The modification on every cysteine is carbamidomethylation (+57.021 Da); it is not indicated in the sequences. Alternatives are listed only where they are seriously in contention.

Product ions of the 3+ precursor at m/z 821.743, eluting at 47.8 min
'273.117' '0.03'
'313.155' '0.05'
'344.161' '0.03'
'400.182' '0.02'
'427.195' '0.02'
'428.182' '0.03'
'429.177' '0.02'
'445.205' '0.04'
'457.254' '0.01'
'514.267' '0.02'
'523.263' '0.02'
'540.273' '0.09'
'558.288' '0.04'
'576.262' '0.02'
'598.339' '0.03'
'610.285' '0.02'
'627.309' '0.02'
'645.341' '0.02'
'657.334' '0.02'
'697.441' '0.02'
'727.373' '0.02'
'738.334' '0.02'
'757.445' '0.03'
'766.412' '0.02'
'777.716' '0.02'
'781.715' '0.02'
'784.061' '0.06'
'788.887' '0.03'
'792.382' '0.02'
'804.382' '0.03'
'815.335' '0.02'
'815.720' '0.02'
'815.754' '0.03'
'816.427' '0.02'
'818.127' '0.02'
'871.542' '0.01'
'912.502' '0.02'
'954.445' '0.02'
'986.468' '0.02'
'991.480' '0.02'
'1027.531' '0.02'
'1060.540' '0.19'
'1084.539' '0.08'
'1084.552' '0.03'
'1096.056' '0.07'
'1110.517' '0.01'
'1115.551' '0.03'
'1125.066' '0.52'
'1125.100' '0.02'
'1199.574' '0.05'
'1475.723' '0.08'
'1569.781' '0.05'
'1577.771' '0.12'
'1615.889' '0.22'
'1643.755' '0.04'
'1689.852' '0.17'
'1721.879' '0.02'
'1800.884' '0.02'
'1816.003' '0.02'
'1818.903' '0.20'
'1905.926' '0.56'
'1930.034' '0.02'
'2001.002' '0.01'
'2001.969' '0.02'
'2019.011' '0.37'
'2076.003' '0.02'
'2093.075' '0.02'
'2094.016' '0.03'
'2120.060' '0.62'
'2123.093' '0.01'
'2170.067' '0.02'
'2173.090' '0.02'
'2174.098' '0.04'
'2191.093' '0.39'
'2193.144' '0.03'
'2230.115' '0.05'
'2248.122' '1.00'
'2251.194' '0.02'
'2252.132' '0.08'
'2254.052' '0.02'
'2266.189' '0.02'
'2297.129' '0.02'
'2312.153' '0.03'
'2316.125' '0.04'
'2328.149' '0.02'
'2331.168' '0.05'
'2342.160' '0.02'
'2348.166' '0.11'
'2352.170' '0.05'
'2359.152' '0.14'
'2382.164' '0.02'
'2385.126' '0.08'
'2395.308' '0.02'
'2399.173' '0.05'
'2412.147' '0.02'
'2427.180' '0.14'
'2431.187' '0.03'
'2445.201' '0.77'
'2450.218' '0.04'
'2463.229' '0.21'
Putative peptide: NTGATLSEITYLDGDKGELFYR (99%)
Modifications: none; Chemical formula: C109H167N27O38; Monoisotopic mass: 2462.1965 Da; Intensity explained: 54%
Peaks accounted for:
- y4, 598.339
- y5, 727.373
- y7, 912.502
- y8, 1027.531
- y8²⁺, 514.267
- y9, 1084.539
- y10, 1199.574
- y12, 1475.723
- y13²⁺, 788.887
- y14, 1689.852
- y15, 1818.903
- y16, 1905.926
- y17, 2019.011
- y18, 2120.060
- y18²⁺, 1060.540
- y19, 2191.093
- y19²⁺, 1096.056
- y20, 2248.122
- b3, 273.117
- b4, 344.161
- b5, 445.205
- b6, 558.288
- y15-H2O, 1800.884
- y17-H2O, 2001.002
- y17-NH3, 2001.969
- y19-H2O, 2173.090
- y19-NH3, 2174.098
- y20-H2O, 2230.115
- y20-H2O²⁺, 1115.551
- y21-H2O, 2331.168
- b5-H2O, 427.195
- b5-NH3, 428.182
- b6-H2O, 540.273
- b7-H2O, 627.309

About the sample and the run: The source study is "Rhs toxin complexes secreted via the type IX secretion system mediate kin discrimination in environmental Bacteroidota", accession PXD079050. The sample originates from Chryseobacterium nematophagum. Recorded for this sample: material: culture supernatant (secreted proteins); time: overnight culture; extract: TCA precipitation. The proteins were cleaved with trypsin. MS instrument: timsTOF HT.